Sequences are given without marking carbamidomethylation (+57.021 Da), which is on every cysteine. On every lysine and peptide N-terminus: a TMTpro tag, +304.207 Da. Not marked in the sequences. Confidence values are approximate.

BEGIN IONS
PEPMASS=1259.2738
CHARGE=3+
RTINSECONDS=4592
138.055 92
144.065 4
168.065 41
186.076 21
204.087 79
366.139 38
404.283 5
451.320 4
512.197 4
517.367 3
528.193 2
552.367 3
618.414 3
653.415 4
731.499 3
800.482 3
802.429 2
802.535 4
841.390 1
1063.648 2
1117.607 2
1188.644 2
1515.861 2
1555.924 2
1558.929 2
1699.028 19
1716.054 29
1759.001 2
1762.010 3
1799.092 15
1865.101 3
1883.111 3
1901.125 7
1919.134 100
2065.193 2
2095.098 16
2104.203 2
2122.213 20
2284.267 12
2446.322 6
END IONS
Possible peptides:
1. VLTLANFTTK with an N-glycan of about 2060 Da, composition not settled | fairly high, 90%
Labelled peaks: 138.06 -> HexNAc fragment oxonium; 144.07 -> HexNAc fragment oxonium; 168.07 -> HexNAc-2H2O oxonium; 186.08 -> HexNAc-H2O oxonium; 204.09 -> HexNAc oxonium; 366.14 -> HexHexNAc oxonium; 404.28 -> b1+; 451.32 -> y1+; 512.20 -> HexHexNAcFuc oxonium; 517.37 -> b2+; 528.19 -> Hex2HexNAc oxonium; 552.37 -> y2+; 618.41 -> b3+; 653.42 -> y3+; 731.50 -> b4+; 800.48 -> y4+; 802.54 -> b5+; 1063.65 -> b7+; 1716.05 -> Y0+; 1919.13 -> Y1+; 2065.19 -> Y1+Fuc+; 2122.21 -> Y2+; 2284.27 -> Y3+; 2446.32 -> Y4+

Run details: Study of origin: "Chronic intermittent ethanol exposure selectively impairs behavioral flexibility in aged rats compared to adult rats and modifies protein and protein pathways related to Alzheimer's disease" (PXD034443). Organism of origin: Rattus norvegicus. Conditions of this sample: material: hippocampus; time: aged (70 weeks old at start); tmt mix: ethanol gavage and water gavage rats; fraction: 18. Protein digestion was performed with trypsin. Spectra were acquired on Q Exactive HF.